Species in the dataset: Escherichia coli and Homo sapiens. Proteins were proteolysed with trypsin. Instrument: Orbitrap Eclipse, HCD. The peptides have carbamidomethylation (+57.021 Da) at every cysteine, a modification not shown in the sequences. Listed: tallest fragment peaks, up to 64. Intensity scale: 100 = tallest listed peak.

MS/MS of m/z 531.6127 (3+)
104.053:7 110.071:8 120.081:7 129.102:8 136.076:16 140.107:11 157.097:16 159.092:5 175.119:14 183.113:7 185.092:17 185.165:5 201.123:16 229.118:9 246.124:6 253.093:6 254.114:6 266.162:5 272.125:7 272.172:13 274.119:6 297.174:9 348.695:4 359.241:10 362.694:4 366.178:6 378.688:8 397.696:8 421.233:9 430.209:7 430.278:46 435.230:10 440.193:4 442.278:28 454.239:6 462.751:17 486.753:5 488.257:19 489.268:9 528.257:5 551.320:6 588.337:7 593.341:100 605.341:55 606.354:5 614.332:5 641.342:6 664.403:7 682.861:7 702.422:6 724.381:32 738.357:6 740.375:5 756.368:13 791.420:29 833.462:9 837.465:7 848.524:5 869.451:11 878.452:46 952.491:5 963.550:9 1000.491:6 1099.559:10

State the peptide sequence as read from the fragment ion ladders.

Precursor: m/z 531.6127; charge: 3+; neutral mass: 1591.816 Da.

y-ion series, C-terminus onward, starting at 19.018 (water plus a proton):
y1 175.119: +156.101 = R
y 359.241: +184.122 = a gap that could be A + L/I
y 430.278: +71.037 = A
y 593.341: +163.063 = Y
y 724.381: +131.040 = M
y 837.465: +113.084 = L/I
y 952.491: +115.026 = D
y 1099.559: +147.068 = F
What remains between the final y ion and the whole peptide (MH+)? 493.26 = residues not identified by this step

b ladder, read from the N-terminal end, beginning with a proton (1.007):
b2 229.118: +228.111 = a gap that could be D + L/I, or E + V, or M + P
b3 366.178: +137.060 = H
b5 641.342: +275.164 = a gap that could be F + K
b6 756.368: +115.026 = D
b7 869.451: +113.083 = L/I
b8 1000.491: +131.040 = M

Across the two ladders, b 366.178 to the complement of y 1099.559: 128.09 = K

That gives [228.111]HKFDLMYA[184.122]R; these steps do not settle the rest. Leu and Ile weigh the same, so both are written L.

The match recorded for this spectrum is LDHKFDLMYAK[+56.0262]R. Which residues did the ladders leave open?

228.111 = LD (calculated 228.111)
184.122 = K[+56.0262] (calculated 184.121)
Its calculated mass is 1591.818 Da, and the precursor gives 1591.816.

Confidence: very likely, 90%
Marked peaks: M immonium at 104.053, H immonium at 110.071, F immonium at 120.081, Y immonium at 136.076, y1 at 175.119, a2 at 201.123, b2 at 229.118, int DH at 253.093, int HK at 266.162, y4++ at 297.174, y2 at 359.241, y5++ at 362.694, b3 at 366.178, b6++ at 378.688, y3 at 430.278, b7++ at 435.230, int DHKF at 528.257, y4 at 593.341, y9++ at 614.332, b5 at 641.342, y10++ at 682.861, y5 at 724.381, b6-H2O at 738.357, y11++ at 740.375, b6 at 756.368, y6 at 837.465, b7 at 869.451, y7 at 952.491, b8 at 1000.491, y8 at 1099.559